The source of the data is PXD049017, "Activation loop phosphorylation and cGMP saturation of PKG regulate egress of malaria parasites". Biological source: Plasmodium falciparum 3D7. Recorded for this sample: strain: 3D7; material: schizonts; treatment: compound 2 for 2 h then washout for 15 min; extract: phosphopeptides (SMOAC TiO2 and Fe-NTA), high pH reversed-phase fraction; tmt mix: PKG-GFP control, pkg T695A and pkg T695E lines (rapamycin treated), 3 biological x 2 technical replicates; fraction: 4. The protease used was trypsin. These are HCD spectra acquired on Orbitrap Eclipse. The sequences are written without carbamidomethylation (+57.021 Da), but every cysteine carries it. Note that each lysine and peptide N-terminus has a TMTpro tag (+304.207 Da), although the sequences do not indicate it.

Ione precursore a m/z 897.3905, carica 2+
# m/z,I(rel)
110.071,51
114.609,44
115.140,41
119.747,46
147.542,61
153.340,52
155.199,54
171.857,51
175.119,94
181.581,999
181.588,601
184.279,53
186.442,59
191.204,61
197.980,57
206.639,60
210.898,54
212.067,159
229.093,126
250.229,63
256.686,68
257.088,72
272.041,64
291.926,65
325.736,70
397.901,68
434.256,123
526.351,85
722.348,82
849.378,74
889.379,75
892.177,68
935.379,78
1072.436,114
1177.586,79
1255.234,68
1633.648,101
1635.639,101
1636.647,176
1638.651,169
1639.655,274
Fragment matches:
110.071: imm H
175.119: y1
434.256: b1
722.348: b3
935.379: y8
1072.436: y9
First choice: ECQHNNSCGNNR
ID confidence: 0.90
Modifications: only the fixed ones
Calculated mass: 1792.7654 Da
Matched intensity: 11%
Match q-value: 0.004
Source protein: AP2 domain transcription factor, putative (PF3D7_1107800, Q8IIS4)
Protein positions: 776-787
Residues whose order the peaks leave open: C2-Q3, N5-N11